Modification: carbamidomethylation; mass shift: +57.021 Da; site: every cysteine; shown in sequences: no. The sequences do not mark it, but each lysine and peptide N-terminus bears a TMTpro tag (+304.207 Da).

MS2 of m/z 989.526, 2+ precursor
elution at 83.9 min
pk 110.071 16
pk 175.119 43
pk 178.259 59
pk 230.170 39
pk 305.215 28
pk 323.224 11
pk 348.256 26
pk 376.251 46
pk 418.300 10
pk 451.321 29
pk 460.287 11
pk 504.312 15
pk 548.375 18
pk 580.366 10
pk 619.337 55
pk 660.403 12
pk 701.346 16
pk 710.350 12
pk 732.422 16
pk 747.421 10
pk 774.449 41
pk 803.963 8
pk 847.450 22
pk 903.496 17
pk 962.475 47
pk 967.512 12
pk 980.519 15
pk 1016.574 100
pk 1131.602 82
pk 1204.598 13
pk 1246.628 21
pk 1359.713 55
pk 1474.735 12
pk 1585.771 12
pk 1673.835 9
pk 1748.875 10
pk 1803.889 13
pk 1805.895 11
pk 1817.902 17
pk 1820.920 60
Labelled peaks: 1016.57 = y9 | 1131.60 = y10 | 1359.71 = y12 | 619.34 = b3 | 962.48 = b6 | 376.25 = b1 | 175.12 = y1 | 774.45 = y7 | 305.22 = whole tag | 348.26 = a1 | 847.45 = b5 | 1246.63 = y11 | 903.50 = y8 | 732.42 = b4 | 504.31 = b2 | 980.52 = p-H2O++ | 1204.60 = b8 | 1585.77 = y14-NH3 | 1474.74 = y13 | 660.40 = y6 | 460.29 = y4
Potential peptides:
* AQDLDDLENTVATLR 0.99
PTMs: only the fixed ones; Calculated monoisotopic mass: 1977.0339 Da; Matched intensity: 65%; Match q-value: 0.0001; Protein: Leucine zipper transcription factor-like protein 1 (Lztfl1, Q9JHQ5); Position in protein: 205-219; Protein's organism: Mus musculus; Observed mass: 1977.037 Da

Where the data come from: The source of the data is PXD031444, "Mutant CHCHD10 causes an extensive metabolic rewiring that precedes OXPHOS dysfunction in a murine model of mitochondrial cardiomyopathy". Organism: Mus musculus. Conditions of this sample: material: heart. Protease for the digest: trypsin. Run on Orbitrap Fusion Lumos, fragmented with HCD.